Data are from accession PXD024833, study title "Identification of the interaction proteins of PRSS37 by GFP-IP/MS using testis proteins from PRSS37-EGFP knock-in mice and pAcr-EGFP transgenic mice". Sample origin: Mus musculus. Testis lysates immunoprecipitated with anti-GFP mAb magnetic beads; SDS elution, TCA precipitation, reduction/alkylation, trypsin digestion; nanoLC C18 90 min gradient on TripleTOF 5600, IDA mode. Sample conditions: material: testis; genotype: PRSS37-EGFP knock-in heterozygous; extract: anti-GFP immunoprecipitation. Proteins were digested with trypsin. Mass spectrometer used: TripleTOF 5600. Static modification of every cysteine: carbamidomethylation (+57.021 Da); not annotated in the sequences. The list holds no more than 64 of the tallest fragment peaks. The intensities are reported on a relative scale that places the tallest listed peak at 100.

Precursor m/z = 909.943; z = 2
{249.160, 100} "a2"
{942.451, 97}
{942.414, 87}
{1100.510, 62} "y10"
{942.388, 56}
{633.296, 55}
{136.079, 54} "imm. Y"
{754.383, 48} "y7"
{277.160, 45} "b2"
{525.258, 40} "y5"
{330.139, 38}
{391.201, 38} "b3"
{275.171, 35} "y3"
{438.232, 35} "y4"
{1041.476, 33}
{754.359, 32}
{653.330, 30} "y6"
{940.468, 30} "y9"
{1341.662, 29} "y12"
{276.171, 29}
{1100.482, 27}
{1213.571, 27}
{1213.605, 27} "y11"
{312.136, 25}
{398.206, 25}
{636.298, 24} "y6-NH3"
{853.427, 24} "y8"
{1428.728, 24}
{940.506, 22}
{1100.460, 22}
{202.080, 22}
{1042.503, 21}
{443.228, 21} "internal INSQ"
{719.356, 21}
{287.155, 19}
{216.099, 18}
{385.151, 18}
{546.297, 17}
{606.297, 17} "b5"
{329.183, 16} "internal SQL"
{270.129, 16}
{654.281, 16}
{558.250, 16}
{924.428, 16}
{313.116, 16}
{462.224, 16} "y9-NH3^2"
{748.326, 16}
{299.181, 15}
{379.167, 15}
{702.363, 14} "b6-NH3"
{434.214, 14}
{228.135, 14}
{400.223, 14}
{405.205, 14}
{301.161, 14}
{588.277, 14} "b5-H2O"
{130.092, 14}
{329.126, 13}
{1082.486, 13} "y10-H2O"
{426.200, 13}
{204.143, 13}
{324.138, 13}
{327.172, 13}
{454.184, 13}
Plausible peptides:
- YINSQLCSVTQSYAGK [near certain]
Formula: C78H123N21O27S | Matched intensity: 42%